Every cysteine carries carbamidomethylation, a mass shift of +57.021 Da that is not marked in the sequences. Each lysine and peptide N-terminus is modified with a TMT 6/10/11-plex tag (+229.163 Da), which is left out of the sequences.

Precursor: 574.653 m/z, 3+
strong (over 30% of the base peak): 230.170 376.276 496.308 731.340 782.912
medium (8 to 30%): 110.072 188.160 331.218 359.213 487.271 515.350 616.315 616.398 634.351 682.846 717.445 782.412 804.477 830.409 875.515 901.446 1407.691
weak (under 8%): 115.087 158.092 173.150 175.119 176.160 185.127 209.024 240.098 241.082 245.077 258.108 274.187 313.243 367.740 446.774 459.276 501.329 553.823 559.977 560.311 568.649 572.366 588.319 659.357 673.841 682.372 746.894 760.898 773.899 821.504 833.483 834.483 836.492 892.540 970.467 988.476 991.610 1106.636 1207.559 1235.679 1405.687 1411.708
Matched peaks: 376.28 is y1 +K | 367.74 is y4^2 +TTR | 821.50 is y5 +S | 892.54 is y6 +A | 446.77 is y6^2 | 991.61 is y7 +V | 496.31 is y7^2 | 1106.64 is y8 +D | 553.82 is y8^2 | 1235.68 is y9 +E | 682.37 is y10^2 +Q | 359.21 is b1 +E | 487.27 is b2 +Q | 616.32 is b3 +E | 731.34 is b4 +D | 830.41 is b5 +V | 901.45 is b6 +A | 988.48 is b7 +S | 673.84 is b10^2 +TTR | 515.35 is y2-NH3 | 616.40 is y3-NH3 | 717.45 is y4-NH3 | 804.48 is y5-NH3 | 875.52 is y6-NH3 | 970.47 is b7-H2O | 331.22 is a1 | 459.28 is a2 | 588.32 is a3 | 568.65 is precursor-H2O^3 | 240.10 is QE-H2O internal | 245.08 is ED internal | 258.11 is QE internal | 230.17 is intact tag
Likeliest peptide: EQEDVASTTRK
Reliability: confident
Formula: C66[13C]8H126N18[15N]2O26
Theoretical neutral mass: 1720.9361 Da
From protein: E3 UFM1-protein ligase 1 (UFL1, O94874)
Protein positions: 760-770
Measured neutral mass: 1720.937 Da

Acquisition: The origin of the sample is Homo sapiens. Digest: trypsin. Instrument: Q Exactive HF; fragmentation: HCD.